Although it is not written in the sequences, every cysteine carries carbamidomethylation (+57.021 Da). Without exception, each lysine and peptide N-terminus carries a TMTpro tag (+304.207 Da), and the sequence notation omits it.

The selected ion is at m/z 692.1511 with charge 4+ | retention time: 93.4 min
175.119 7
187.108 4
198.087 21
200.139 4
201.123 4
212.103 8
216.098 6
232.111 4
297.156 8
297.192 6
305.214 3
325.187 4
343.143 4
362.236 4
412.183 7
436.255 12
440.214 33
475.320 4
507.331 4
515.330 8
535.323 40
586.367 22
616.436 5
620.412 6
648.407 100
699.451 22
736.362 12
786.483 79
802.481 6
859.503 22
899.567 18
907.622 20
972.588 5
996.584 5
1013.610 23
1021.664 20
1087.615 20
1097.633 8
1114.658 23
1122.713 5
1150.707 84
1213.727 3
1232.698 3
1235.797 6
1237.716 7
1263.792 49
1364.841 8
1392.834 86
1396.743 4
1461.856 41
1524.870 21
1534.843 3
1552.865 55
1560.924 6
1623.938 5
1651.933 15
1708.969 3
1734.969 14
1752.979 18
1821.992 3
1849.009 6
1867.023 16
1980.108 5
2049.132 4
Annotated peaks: 175.119 is y1+, 515.330 is y4+, 586.367 is y5+, 699.451 is y6+, 786.483 is y7+, 899.567 is y8+, 1013.610 is y9+, 1114.658 is y10+, 1213.727 is y11+, 362.236 is b1+, 475.320 is b2+, 907.622 is b3+, 1021.664 is b4+, 1150.707 is b5+, 1263.792 is b6+, 1392.834 is b7+, 1552.865 is b8+, 1651.933 is b9+, 1752.979 is b10+, 1867.023 is b11+, 1980.108 is b12+, 996.584 is y9-NH3+, 1097.633 is y10-NH3+, 1534.843 is b8-H2O+, 1734.969 is b10-H2O+, 1849.009 is b11-H2O+, 2049.132 is b13-H2O+, 1122.713 is a5+, 1235.797 is a6+, 1364.841 is a7+, 1524.870 is a8+, 1623.938 is a9+, 198.087 is internal-TN-H2O, 201.123 is internal-VT, 216.098 is internal-TN, 305.214 is intact tag
Rank 1: GIKNELECVTNISLANIIR
How sure: 99%
Monoisotopic mass: 2764.5766 Da
Precursor mass error: -0.5 ppm
Cleavages seen: 16 of 18
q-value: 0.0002
Organism: Rattus norvegicus
Neutral mass: 2764.575 Da

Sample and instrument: Sample organism: Rattus norvegicus. Digestion enzyme: trypsin. Instrument: Q Exactive HF.